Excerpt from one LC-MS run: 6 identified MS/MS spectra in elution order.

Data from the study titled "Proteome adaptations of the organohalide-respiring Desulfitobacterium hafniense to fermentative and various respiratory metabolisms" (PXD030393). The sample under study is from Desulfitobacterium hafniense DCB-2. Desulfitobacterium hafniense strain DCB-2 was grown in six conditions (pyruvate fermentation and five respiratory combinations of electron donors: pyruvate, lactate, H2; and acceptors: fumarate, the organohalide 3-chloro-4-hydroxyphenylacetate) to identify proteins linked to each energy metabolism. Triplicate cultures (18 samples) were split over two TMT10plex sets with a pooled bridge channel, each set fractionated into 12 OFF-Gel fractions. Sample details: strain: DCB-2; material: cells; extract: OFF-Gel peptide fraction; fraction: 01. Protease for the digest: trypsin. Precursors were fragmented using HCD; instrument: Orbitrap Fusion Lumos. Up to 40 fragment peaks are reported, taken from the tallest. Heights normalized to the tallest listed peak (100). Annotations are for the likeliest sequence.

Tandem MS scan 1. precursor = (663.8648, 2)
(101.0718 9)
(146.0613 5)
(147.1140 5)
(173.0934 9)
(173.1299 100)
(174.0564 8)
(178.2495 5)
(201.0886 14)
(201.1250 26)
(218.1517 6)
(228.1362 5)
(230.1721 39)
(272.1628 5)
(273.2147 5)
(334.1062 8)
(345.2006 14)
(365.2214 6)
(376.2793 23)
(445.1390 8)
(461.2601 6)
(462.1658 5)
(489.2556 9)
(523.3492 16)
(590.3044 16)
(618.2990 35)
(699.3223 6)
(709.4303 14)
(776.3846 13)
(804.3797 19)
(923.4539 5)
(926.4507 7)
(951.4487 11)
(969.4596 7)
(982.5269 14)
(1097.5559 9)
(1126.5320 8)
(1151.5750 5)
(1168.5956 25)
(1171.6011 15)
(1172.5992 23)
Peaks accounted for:
whole tag 230.1721
b4 618.2990
y1 376.2793
b5 804.3797
y2 523.3492
a4 590.3044
y6 982.5269
y3 709.4303
b1 345.2006
a5 776.3846
b6 951.4487
b3 489.2556
a3 461.2601
a6 923.4539
Rank 1: (+229.16)-DGSEWFK(+229.16)
Match confidence: 0.99
Also possible: none found
Elemental formula: C56[13C]8H93N11[15N]2O17
Intensity explained: 41%
Bond coverage: 5 of 6
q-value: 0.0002
Neutral mass: 1325.715 Da

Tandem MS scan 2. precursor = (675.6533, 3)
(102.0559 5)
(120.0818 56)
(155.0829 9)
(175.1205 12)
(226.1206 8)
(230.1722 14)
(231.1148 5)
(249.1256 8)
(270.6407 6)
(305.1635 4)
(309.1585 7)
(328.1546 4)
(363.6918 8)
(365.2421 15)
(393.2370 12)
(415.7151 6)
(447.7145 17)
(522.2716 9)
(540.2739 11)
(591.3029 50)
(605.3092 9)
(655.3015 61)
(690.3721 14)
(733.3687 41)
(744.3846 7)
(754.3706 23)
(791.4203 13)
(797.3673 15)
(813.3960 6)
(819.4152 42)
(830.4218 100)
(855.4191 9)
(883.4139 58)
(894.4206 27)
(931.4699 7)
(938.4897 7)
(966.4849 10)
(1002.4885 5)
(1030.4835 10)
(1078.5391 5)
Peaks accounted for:
y8-CH4SO 830.4218
b3 655.3015
b5 883.4139
imm. F 120.0818
b3-CH4SO 591.3029
b5-CH4SO 819.4152
y7-CH4SO 733.3687
y8 894.4206
b4 754.3706
y8 2+ 447.7145
y7 797.3673
a1 365.2421
b4-CH4SO 690.3721
whole tag 230.1722
y1 175.1205
b1 393.2370
b2 540.2739
b6-CH4SO 966.4849
b6 1030.4835
int PG 155.0829
y4 522.2716
y5-CH4SO 605.3092
a5 855.4191
int PGA 226.1206
int FT 249.1256
y9-CH4SO 931.4699
y8-CH4SO 2+ 415.7151
a6 1002.4885
y10-CH4SO 1078.5391
imm. E 102.0559
int FT-H2O 231.1148
y2-NH3 305.1635
Rank 1: (+229.16)-YM(+15.99)DVEFTPGAM(+15.99)EAFR
Match confidence: 0.99
Also possible: none found
Elemental formula: C87[13C]4H134N19[15N]O28S2
Intensity explained: 92%
Bond coverage: 10 of 14
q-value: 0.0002
Neutral mass: 2023.938 Da

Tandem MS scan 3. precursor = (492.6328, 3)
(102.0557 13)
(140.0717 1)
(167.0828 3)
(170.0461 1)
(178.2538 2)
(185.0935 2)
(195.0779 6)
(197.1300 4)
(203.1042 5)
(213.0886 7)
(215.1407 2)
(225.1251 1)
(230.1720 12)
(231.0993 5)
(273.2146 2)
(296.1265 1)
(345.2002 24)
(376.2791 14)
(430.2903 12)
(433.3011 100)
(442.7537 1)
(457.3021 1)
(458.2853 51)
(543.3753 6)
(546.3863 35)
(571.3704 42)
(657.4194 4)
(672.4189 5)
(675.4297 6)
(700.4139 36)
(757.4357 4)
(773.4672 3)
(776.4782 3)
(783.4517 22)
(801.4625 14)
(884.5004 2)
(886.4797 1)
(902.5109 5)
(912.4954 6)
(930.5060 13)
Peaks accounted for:
y2 433.3011
b2 458.2853
b3 571.3704
b4 700.4139
y3 546.3863
b1 345.2002
b5-H2O 783.4517
b5 801.4625
y1 376.2791
b6 930.5060
imm. E 102.0557
a2 430.2903
whole tag 230.1720
int ET-H2O 213.0886
y4 675.4297
b6-H2O 912.4954
a3 543.3753
a4 672.4189
int ET 231.0993
int ET-CO 203.1042
a6 902.5109
y4-H2O 657.4194
a5 773.4672
y5 776.4782
Rank 1: (+229.16)-DIIETELGK(+229.16)
Match confidence: 0.99
Also possible: none found
Elemental formula: C60[13C]8H116N12[15N]2O21
Intensity explained: 93%
Bond coverage: 8 of 8
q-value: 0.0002
Neutral mass: 1474.877 Da

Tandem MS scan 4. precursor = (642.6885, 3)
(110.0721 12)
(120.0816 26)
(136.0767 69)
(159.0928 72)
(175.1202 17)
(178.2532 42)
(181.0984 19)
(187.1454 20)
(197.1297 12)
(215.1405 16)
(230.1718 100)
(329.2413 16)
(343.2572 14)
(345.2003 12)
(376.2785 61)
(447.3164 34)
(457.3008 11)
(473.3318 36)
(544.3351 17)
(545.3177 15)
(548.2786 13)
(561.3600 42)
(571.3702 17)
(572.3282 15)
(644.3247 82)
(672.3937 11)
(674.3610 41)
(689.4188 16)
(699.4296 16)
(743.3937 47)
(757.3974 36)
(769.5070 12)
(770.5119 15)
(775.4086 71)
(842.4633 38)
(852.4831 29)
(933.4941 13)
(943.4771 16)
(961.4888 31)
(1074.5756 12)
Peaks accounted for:
whole tag 230.1718
imm. W 159.0928
b5 775.4086
imm. Y 136.0767
y1 376.2785
y3 561.3600
b4 674.3610
b5-H2O 757.3974
y2 447.3164
b6 961.4888
y5 852.4831
y3-NH3 544.3351
y4 689.4188
b6-H2O 943.4771
b3 545.3177
a6 933.4941
b7 1074.5756
b1 345.2003
y4-NH3 672.3937
Rank 1: (+229.16)-DSLETWIYQNAK(+229.16)
Match confidence: 0.99
Also possible: none found
Elemental formula: C82[13C]8H138N18[15N]2O26
Intensity explained: 58%
Bond coverage: 10 of 11
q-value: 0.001
Neutral mass: 1925.044 Da

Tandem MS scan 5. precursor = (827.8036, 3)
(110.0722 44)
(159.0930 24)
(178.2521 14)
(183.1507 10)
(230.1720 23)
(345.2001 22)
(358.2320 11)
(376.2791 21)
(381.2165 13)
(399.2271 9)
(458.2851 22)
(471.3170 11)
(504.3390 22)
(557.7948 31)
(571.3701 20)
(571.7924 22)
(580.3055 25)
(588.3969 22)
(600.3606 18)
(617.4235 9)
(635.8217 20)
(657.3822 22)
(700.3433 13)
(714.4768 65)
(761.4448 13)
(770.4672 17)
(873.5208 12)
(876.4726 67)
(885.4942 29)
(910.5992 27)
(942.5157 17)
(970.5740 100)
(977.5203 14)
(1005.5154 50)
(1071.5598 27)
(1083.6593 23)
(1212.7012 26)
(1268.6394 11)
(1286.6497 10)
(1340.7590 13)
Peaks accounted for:
y4 714.4768
b6 885.4942
b8 1071.5598
y6 910.5992
imm. W 159.0930
whole tag 230.1720
y2 504.3390
b4 657.3822
y1 376.2791
b3 600.3606
b5 770.4672
b7 942.5157
y11-H2O 2+ 761.4448
b10-H2O 1268.6394
b1 358.2320
b2 471.3170
b10 1286.6497
y3 617.4235
Rank 1: (+229.16)-QIEGLDGEQSVWPVPLQK(+229.16)
Match confidence: 0.99
Also possible: none found
Elemental formula: C107[13C]8H183N25[15N]2O33
Intensity explained: 39%
Bond coverage: 14 of 17
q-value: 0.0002
Neutral mass: 2480.389 Da

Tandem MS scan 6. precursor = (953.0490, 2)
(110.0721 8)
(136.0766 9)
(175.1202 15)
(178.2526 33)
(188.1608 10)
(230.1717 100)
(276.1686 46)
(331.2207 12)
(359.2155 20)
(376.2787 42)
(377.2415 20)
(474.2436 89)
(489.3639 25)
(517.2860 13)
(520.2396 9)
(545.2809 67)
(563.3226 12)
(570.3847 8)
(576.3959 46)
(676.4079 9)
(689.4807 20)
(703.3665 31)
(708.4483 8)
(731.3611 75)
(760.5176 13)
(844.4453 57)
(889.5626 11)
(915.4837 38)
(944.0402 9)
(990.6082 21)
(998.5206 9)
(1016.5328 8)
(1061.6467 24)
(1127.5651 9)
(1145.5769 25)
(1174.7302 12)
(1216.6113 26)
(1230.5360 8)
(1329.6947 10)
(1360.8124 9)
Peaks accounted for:
whole tag 230.1717
b2 474.2436
b4 731.3611
b3 545.2809
b5 844.4453
y3 576.3959
y1 376.2787
b6 915.4837
a4 703.3665
b9 1216.6113
y2 489.3639
b8 1145.5769
y8 1061.6467
y7 990.6082
y4 689.4807
b1 359.2155
a3 517.2860
y5 760.5176
a1 331.2207
y9 1174.7302
y6 889.5626
b10 1329.6947
b8-H2O 1127.5651
y10 1360.8124
b7-H2O 998.5206
precursor-H2O 2+ 944.0402
b7 1016.5328
Rank 1: (+229.16)-EDAWLATEALSLK(+229.16)
Match confidence: 0.99
Also possible: none found
Elemental formula: C81[13C]8H143N17[15N]2O26
Intensity explained: 81%
Bond coverage: 12 of 12
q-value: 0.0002
Neutral mass: 1904.083 Da